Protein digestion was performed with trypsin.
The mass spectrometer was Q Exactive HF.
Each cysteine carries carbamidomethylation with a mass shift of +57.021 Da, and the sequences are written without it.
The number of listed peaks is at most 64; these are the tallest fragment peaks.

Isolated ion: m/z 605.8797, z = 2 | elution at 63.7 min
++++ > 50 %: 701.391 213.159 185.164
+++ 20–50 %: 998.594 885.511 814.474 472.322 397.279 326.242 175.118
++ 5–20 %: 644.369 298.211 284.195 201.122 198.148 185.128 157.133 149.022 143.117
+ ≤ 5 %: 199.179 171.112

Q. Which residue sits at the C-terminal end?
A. The residue is arginine (R).

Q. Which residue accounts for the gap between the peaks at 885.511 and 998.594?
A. Peak-to-peak difference 113.083; matches leucine or isoleucine (L/I), residue mass 113.084.

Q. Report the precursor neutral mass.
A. (m/z − 1.00728) × 2 = 1209.745 Da.

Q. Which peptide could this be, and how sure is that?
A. IVIALGGN(+0.98)ALLR
Chance of being right: 98%
Close rivals: none

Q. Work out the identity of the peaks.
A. {"int LG-CO": 143.117, "int IA-CO": 157.133, "int LG": 171.112, "y1": 175.118, "int IA": 185.128, "a2": 185.164, "b2": 213.159, "int VIA": 284.195, "int IAL": 298.211, "b3": 326.242, "b4": 397.279, "y4": 472.322, "y6": 644.369, "y7": 701.391, "y8": 814.474, "y9": 885.511, "y10": 998.594}

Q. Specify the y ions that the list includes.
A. y1, y4, y6, y7, y8, y9 and y10.

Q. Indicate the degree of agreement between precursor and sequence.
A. With a calculated m/z of 605.8795, the error comes to +0.3 ppm.

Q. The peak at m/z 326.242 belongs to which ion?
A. The identity of the m/z 326.242 peak is b3: the first 3 residues (IVI), charge 1+.

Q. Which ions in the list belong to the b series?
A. b2, b3 and b4.